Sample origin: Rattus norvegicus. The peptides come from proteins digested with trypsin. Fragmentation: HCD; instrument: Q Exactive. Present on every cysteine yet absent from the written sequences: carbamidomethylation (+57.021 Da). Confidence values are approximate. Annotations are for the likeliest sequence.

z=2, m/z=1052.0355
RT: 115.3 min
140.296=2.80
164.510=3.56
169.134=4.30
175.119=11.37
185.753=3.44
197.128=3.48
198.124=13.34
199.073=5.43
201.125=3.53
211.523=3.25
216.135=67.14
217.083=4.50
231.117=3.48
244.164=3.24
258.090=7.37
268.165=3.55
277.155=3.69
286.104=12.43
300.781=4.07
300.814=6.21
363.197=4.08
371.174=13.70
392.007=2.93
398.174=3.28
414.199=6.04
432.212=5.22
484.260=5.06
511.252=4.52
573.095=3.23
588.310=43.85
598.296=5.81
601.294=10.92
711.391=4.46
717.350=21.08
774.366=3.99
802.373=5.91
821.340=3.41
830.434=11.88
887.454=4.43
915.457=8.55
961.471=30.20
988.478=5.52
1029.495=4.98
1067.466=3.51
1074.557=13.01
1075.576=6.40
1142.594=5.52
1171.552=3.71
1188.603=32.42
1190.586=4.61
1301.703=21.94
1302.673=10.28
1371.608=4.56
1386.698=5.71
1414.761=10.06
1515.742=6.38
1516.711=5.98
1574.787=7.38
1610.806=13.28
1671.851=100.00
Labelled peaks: 175.12: y1 +R | 363.20: y3 +ST | 588.31: y5 +PQ | 717.35: y6 +E | 830.43: y7 +I | 961.47: y8 +M | 1074.56: y9 +I | 1188.60: y10 +N | 1301.70: y11 +I | 1414.76: y12 +L | 1574.79: y13 +C | 1671.85: y14 +P | 217.08: b2 +DT | 432.21: b4 +SK | 802.37: b7 +PCL | 915.46: b8 +I | 1029.50: b9 +N | 1142.59: b10 +I | 1386.70: b12 +MI | 1515.74: b13 +E | 199.07: b2-H2O | 286.10: b3-H2O | 414.20: b4-H2O | 511.25: b5-H2O | 198.12: internal SK-H2O | 216.14: internal SK | 258.09: internal PC | 371.17: internal PCL | 484.26: internal PCLI | 598.30: internal PCLIN
Candidate sequences:
* DTSKPCLINIMIEPQSTR (prob. 0.99)
PTMs: only the fixed ones
Molecular formula: C88H151N25O30S2
Calculated mass: 2102.0500 Da
Explained intensity: 78%
Bond coverage: 13 of 17
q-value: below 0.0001